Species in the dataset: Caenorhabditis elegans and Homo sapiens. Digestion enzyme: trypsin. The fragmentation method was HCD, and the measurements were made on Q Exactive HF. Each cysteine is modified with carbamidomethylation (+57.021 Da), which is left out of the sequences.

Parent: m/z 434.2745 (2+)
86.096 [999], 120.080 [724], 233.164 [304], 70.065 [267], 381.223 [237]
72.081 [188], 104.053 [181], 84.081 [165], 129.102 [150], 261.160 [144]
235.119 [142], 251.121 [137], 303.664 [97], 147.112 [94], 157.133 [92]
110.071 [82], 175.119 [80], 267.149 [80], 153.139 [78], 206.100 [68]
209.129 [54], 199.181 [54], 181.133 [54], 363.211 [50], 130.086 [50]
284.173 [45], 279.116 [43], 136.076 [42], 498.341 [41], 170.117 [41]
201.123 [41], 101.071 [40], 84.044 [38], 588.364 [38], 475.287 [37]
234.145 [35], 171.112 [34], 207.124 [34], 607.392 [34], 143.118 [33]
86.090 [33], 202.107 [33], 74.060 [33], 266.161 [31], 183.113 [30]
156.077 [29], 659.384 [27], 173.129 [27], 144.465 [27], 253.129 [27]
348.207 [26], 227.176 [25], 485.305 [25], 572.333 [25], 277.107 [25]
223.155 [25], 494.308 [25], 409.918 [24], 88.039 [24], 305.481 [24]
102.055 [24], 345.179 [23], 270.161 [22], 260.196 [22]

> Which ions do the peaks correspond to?
y1 +K 147.112, y2 +H 284.173, y3 +P 381.223, y4 +L 494.308, y5 +L 607.392, b2 +LF 261.160, y1-H2O 129.102, y1-NH3 130.086, y2-H2O 266.161, y2-NH3 267.149, y3-H2O 363.211, a2 233.164, int. LL-CO 199.181, int. PH-CO 207.124, int. LL 227.176, int. PH 235.119, Imm-P 70.065, Imm-K-NH3 84.081, Imm-L/I 86.096, Imm-H 110.071, Imm-F 120.080

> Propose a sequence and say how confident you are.
LFLLPHK, 0.98